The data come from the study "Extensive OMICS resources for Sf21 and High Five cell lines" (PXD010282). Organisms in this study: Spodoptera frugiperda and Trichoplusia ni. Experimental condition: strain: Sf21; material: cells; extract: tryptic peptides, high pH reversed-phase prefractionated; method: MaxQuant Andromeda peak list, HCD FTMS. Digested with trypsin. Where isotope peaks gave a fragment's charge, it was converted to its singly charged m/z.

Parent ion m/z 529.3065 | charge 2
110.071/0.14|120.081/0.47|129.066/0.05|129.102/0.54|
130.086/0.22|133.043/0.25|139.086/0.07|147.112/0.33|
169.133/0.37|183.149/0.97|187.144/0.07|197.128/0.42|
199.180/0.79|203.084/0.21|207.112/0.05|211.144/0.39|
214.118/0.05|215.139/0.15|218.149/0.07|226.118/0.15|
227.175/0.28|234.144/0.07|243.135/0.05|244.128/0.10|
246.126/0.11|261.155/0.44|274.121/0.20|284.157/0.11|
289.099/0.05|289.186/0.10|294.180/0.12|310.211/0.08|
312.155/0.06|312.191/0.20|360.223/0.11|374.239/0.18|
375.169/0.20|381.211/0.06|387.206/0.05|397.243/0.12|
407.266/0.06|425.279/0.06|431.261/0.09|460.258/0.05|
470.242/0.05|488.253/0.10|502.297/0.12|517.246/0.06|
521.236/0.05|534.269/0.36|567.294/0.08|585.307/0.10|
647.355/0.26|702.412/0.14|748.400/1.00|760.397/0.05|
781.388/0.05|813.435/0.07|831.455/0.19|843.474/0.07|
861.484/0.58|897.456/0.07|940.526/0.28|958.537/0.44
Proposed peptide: VPLTLC[+57.0215]INK (99%)
Modified residues: carbamidomethylation on C6
Formula: C47H84N12O13S
Calculated monoisotopic mass: 1056.6002 Da
Precursor mass error: -1.6 ppm
Intensity explained: 67%
Backbone bonds with an ion: 8 of 8
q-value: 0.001
Precursor neutral mass: 1056.598 Da
Stretches of unproven order: none
Interpreted peaks: 129.102 y1-H2O, 130.086 y1-NH3, 133.043 Imm-C(cam), 147.112 y1, 169.133 a2, 183.149 int PL-CO, 187.144 int LT-CO, 197.128 b2, 211.144 int PL, 215.139 int LT, 244.128 y2-NH3, 246.126 int LC[+57.0215]-CO, 261.155 y2, 274.121 int LC[+57.0215], 294.180 int PLT-H2O, 310.211 b3, 312.191 int PLT, 374.239 y3, 375.169 int TLC[+57.0215], 387.206 int LC[+57.0215]I, 488.253 int LTLC[+57.0215], 517.246 y4-NH3, 534.269 y4, 585.307 int PLTLC[+57.0215], 647.355 y5, 748.400 y6, 843.474 y7-H2O, 861.484 y7, 940.526 y8-H2O, 958.537 y8